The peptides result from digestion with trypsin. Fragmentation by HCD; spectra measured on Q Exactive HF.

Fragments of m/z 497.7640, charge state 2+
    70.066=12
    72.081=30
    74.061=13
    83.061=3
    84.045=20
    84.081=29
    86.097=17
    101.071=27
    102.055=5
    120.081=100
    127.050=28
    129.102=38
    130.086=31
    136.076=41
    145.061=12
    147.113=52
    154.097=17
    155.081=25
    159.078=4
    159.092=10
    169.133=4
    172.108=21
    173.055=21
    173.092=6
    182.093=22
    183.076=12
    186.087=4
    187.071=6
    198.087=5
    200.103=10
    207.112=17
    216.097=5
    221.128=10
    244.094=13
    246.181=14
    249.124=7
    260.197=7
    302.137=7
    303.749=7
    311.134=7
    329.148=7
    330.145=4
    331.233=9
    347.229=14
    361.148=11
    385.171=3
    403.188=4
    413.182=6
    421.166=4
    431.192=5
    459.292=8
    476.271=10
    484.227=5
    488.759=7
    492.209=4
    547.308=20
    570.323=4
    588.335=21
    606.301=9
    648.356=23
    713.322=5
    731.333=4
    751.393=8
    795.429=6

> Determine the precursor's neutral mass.
From (m/z − 1.00728) × 2 we get 993.513 Da.

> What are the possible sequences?
- QAFTAETVK, 99%

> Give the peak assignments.
147.11 y1+ | 246.18 y2+ | 347.23 y3+ | 476.27 y4+ | 547.31 y5+ | 648.36 y6+ | 795.43 y7+ | 200.10 b2+ | 129.10 y1-H2O+ | 130.09 y1-NH3+ | 182.09 b2-H2O+ | 183.08 b2-NH3+ | 330.15 b3-NH3+ | 431.19 b4-NH3+ | 731.33 b7-H2O+ | 101.07 a1+ | 172.11 a2+ | 488.76 precursor-H2O++ | 155.08 internal TA-H2O | 173.09 internal TA | 221.13 internal FT-CO | 249.12 internal FT | 302.14 internal TAE | 72.08 V immonium | 74.06 T immonium | 84.05 E-H2O immonium | 84.08 K-NH3 immonium | 102.06 E immonium | 120.08 F immonium

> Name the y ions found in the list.
y1, y2, y3, y4, y5, y6 and y7.

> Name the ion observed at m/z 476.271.
At m/z 476.271: y4+, corresponding to the last 4 residues (ETVK), charge 1+.

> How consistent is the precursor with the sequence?
The error is +0.3 ppm relative to the theoretical m/z of 497.7638.